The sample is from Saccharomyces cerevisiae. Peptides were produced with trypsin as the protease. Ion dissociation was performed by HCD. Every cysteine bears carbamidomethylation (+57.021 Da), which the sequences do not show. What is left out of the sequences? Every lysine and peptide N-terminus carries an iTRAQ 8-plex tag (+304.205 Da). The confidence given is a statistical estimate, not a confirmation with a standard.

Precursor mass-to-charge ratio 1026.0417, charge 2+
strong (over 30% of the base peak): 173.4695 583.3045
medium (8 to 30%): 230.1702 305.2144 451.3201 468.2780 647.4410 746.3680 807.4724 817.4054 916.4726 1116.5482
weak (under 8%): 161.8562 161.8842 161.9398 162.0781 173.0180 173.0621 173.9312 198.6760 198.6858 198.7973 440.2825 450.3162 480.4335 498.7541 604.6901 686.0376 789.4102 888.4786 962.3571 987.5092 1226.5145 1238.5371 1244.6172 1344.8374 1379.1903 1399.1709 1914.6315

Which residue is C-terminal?
K = lysine.

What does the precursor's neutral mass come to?
The value is 2050.069 Da, the product of (m/z − 1.00728) and 2.

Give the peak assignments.
451.3201 is y1, 647.4410 is y3, 807.4724 is y4, 468.2780 is b1, 583.3045 is b2, 746.3680 is b3, 817.4054 is b4, 916.4726 is b5, 987.5092 is b6, 1116.5482 is b7, 1244.6172 is b8, 440.2825 is a1, 789.4102 is a4, 888.4786 is a5, 305.2144 is whole tag

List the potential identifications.
- YDYAVAEQCPVK	99%

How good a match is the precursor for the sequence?
The calculated value is m/z 1026.0400, and the resulting error is +1.6 ppm.

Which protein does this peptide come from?
Cytochrome b-c1 complex subunit 2, mitochondrial (QCR2, P07257), residues 129 to 140.

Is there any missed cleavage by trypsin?
No.